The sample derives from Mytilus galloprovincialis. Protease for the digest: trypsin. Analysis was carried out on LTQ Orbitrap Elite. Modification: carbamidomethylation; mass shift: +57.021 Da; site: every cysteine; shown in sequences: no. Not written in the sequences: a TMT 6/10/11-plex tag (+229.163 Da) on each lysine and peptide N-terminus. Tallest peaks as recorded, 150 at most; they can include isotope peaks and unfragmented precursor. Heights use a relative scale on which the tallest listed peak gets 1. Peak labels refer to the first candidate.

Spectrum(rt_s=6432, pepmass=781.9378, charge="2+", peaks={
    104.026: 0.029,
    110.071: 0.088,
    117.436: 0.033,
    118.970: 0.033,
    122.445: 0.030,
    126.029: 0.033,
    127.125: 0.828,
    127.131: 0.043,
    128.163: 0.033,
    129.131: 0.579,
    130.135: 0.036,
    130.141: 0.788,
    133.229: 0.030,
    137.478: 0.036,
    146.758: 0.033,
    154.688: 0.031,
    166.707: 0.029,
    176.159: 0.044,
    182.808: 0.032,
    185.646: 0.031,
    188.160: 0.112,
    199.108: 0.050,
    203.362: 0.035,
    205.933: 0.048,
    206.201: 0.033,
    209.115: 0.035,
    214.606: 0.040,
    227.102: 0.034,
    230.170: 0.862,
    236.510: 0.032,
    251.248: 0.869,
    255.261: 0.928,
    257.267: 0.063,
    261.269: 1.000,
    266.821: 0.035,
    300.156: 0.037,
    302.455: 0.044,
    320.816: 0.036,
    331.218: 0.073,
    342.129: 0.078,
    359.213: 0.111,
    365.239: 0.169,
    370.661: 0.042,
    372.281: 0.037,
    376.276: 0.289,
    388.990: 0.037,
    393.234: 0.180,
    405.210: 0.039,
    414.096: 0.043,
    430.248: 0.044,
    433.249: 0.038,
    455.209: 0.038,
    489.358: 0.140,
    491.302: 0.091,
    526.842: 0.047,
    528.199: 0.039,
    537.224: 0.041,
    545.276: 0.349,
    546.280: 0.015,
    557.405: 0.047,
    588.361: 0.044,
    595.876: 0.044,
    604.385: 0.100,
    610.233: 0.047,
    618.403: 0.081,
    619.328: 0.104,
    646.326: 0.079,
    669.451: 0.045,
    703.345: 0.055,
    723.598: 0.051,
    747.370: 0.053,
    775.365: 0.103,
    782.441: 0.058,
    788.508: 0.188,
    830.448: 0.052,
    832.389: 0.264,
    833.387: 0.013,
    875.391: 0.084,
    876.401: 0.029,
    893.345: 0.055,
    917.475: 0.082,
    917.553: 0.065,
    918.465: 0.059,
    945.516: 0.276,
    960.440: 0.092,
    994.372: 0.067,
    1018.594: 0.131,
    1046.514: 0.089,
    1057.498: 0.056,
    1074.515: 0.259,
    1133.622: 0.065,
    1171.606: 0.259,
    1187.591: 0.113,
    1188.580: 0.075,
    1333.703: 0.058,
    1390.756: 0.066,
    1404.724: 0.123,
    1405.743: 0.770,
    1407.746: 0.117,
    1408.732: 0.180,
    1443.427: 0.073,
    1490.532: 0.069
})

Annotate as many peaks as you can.
376.28  y1 +K
489.36  y2 +I
618.40  y3 +E
788.51  y5 +GL
917.55  y6 +E
1018.59  y7 +T
1133.62  y8 +D
359.21  b1 +E
430.25  b2 +A
545.28  b3 +D
646.33  b4 +T
775.37  b5 +E
832.39  b6 +G
1074.52  b8 +LE
1187.59  b9 +I
331.22  a1
747.37  a5
1046.51  a8
300.16  internal-EGL
230.17  whole tag
127.13  tag reporter
127.13  tag reporter
129.13  tag reporter
130.14  tag reporter
130.14  tag reporter
546.28  b3 13C
833.39  b6 13C

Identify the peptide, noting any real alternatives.
EADTEGLEIK (0.99)

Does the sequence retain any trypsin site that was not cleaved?
None present.

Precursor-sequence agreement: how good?
Computed m/z 781.9375, giving +0.4 ppm error.

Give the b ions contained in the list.
b1, b2, b3, b4, b5, b6, b8 and b9.